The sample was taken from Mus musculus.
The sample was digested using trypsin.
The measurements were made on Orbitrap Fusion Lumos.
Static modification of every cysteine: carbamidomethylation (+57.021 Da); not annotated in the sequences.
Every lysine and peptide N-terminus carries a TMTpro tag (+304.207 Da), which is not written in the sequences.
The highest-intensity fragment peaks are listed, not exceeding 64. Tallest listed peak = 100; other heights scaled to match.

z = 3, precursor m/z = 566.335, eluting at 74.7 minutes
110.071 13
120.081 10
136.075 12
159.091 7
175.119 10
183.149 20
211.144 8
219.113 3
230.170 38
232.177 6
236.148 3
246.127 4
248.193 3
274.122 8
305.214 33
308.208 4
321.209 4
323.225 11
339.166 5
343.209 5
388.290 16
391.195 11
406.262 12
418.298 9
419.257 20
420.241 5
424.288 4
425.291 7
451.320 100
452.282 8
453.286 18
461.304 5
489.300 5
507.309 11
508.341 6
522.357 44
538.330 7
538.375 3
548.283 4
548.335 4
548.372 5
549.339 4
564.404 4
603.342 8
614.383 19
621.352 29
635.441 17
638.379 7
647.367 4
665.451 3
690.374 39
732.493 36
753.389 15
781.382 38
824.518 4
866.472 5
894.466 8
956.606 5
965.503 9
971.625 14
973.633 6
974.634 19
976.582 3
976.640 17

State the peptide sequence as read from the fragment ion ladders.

At charge 3+, a precursor m/z of 566.335 gives a neutral mass of 1695.983 Da.

Start at 19.018 (water plus a proton) and follow the y series from the C-terminus:
y1 451.320: +432.302 = K(+304.21)
y2 522.357: +71.037 = A
y3 635.441: +113.084 = L/I
y4 732.493: +97.052 = P
Taking the last y ion from MH+ leaves 964.50 = a gap of unknown composition

Beginning at a proton (1.007), read the b ions from the N-terminus:
b1 406.262: +405.255 = T with the terminal +304.21
b2 507.309: +101.047 = T
b3 621.352: +114.043 = N
b4 781.382: +160.030 = C(+57.02)
b5 894.466: +113.084 = L/I
b6 965.503: +71.037 = A

Sequence matched: TTNCLAPLAK (theoretical mass 1695.984 Da). Telling L from I takes more than these masses.

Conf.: 99%
Matched peaks: 451.320 is y1+, 522.357 is y2+, 635.441 is y3+, 732.493 is y4+, 406.262 is b1+, 507.309 is b2+, 621.352 is b3+, 781.382 is b4+, 894.466 is b5+, 965.503 is b6+, 489.300 is b2-H2O+, 603.342 is b3-H2O+, 753.389 is a4+, 866.472 is a5+, 305.214 is intact tag